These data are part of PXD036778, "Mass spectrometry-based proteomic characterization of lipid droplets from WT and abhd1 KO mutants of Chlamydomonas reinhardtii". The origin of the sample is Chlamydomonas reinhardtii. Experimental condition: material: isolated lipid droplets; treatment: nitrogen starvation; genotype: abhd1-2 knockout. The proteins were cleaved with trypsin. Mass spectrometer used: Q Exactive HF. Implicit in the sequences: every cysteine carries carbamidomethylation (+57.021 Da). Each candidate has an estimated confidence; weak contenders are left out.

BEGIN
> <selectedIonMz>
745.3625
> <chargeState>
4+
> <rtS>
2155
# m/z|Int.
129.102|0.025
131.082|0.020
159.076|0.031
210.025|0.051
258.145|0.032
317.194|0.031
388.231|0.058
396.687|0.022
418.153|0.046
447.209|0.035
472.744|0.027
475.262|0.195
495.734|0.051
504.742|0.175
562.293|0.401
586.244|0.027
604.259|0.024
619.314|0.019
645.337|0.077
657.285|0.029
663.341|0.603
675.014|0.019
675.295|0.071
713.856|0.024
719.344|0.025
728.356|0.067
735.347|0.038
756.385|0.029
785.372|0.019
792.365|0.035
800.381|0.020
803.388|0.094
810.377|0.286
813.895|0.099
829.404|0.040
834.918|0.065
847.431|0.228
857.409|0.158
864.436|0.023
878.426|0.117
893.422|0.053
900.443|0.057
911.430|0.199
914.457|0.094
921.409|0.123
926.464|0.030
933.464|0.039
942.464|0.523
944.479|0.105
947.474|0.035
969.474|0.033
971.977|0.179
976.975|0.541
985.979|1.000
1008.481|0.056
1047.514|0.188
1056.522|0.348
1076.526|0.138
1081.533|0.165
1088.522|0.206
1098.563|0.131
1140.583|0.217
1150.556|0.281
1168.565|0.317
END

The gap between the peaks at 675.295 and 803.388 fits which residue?
A difference of 128.093 is observed; it matches lysine (K), residue mass 128.095.

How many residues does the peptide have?
A total of 31 residues.

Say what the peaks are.
317.19,y(3) +AAR
388.23,y(4) +A
475.26,y(5) +S
562.29,y(6) +S
663.34,y(7) +T
810.38,y(8) +M[Oxidation]
911.43,y(9) +T
1008.48,y(10) +P
504.74,y(10)++
1088.52,y(22)++
159.08,b(2) +SA
258.15,b(3) +V
604.26,b(7)
675.30,b(8) +A
803.39,b(9) +K
900.44,b(10) +P
834.92,b(17)++
878.43,b(18)++ +S
942.46,b(20)++ +AG
985.98,b(21)++ +S
645.34,y(7)-H2O
792.37,y(8)-H2O
396.69,y(8)-H2O++
847.43,y(9)-CH4SO
893.42,y(9)-H2O
447.21,y(9)-H2O++
944.48,y(10)-CH4SO
472.74,y(10)-CH4SO++
495.73,y(10)-H2O++
1056.52,y(22)-CH4SO++
586.24,b(7)-H2O
657.29,b(8)-H2O
785.37,b(9)-H2O
969.47,b(11)-H2O
933.46,b(20)-H2O++
976.98,b(21)-H2O++
1076.53,b(23)-NH3++
131.08,a(2)

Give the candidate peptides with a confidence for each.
{"SAVSDSGAKPSPPRPAYSAGSPTM[Oxidation]TSSAAAR": "confident, 99%"}